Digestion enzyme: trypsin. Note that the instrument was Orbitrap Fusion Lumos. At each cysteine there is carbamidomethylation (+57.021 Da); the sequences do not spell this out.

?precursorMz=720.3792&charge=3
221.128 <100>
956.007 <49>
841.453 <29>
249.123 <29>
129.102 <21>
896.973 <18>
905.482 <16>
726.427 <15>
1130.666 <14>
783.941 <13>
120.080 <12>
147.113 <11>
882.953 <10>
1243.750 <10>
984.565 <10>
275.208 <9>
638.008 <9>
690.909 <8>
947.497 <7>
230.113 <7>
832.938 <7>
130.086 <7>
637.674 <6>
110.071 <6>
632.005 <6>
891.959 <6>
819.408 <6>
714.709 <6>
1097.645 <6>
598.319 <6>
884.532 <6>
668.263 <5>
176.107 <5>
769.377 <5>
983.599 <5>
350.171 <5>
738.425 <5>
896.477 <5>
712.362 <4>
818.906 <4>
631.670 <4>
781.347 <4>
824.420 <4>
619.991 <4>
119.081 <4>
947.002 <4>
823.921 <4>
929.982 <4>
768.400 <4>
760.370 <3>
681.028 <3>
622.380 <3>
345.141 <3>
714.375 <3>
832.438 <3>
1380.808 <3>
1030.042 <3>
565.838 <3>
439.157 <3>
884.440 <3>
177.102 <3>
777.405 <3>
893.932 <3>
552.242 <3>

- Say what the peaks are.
  221.13 a2, 956.01 y16++, 841.45 y14++, 249.12 b2, 129.10 y1-H2O, 896.97 y15-NH3++, 905.48 y15++, 726.43 y12++, 1130.67 y9, 783.94 y13++, 120.08 imm F, 147.11 y1, 1243.75 y10, 275.21 y2, 638.01 y16+++ 13C, 690.91 y11++, 947.50 y16-NH3++, 230.11 int TQ, 832.94 y14-NH3++, 130.09 y1-NH3, 637.67 y16+++, 110.07 imm H, 714.71 prec-NH3+++, 884.53 y7, 983.60 y8, 350.17 b3, 896.48 y15-H2O++, 947.00 y16-H2O++, 622.38 y10++, 345.14 int TQD, 714.38 prec-H2O+++, 1380.81 y11, 565.84 y9++, 439.16 int DDAH

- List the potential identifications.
  - TFTQDDAHLFVRPEQVKK	high, 99%